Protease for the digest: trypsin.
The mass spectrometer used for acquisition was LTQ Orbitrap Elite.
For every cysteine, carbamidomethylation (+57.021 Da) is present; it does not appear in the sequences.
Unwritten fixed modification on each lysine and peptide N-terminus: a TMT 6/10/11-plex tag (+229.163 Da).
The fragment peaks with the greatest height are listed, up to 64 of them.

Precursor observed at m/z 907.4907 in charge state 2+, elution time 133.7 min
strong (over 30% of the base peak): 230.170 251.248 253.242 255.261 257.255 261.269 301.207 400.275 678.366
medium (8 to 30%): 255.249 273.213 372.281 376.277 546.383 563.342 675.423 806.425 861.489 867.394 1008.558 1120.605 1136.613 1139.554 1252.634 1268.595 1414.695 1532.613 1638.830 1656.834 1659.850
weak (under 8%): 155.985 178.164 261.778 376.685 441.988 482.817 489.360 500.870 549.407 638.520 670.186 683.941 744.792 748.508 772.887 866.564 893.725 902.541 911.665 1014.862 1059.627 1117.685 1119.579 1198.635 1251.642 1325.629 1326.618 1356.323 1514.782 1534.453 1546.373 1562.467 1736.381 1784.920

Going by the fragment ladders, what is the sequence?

The precursor has m/z 907.4907 and charge 2+, which gives a neutral mass of 1812.967 Da.

y-ion series, C-terminus onward, starting at 19.018 (water plus a proton):
y1 376.277: +357.259 = K(+229.16)
y2 489.360: +113.083 = L/I
y3 546.383: +57.023 = G
y4 675.423: +129.040 = E
y(n) 861.489: +186.066 = perhaps W, or A + D, or E + G (order unknown)
y(n) 1008.558: +147.069 = F
y(n) 1136.613: +128.055 = Q
y(n) 1251.642: +115.029 = D
y(n) 1414.695: +163.053 = Y
Last y ion to whole peptide (MH+): 399.28 = perhaps A + V, or G + L/I, after taking off the terminal +229.16 (order unknown)

b fragments, read from the N-terminus, starting with one proton (1.007):
b1 301.207: +300.200 = A with the terminal +229.16
b2 400.275: +99.068 = V
b3 563.342: +163.067 = Y
b4 678.366: +115.024 = D
b5 806.425: +128.059 = Q
b(n) 1139.554: +333.129 = perhaps F + W, or M(+15.99) + W (order unknown)
b(n) 1268.595: +129.041 = E
b(n) 1325.629: +57.034 = G
From the end of the b ladder to the whole peptide (MH+, less water): 470.33 = perhaps K(+229.16) + L/I (order unknown)

That gives AVYDQF[186.066 Da]EGLK; these steps do not settle the rest. Any L could be I.

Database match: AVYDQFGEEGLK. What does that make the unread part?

Gap 186.066 -> GE (186.064)
Whole peptide: calculated 1812.966 Da, measured 1812.967.

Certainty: very strong
Explained peaks:
| m/z | ion |
|---|---|
| 376.28 | y1 |
| 489.36 | y2 |
| 546.38 | y3 |
| 675.42 | y4 |
| 861.49 | y6 |
| 1008.56 | y7 |
| 1136.61 | y8 |
| 1251.64 | y9 |
| 1414.70 | y10 |
| 301.21 | b1 |
| 400.28 | b2 |
| 563.34 | b3 |
| 678.37 | b4 |
| 806.43 | b5 |
| 1139.55 | b8 |
| 1268.60 | b9 |
| 1325.63 | b10 |
| 1119.58 | y8-NH3 |
| 273.21 | a1 |
| 372.28 | a2 |
| 230.17 | whole tag |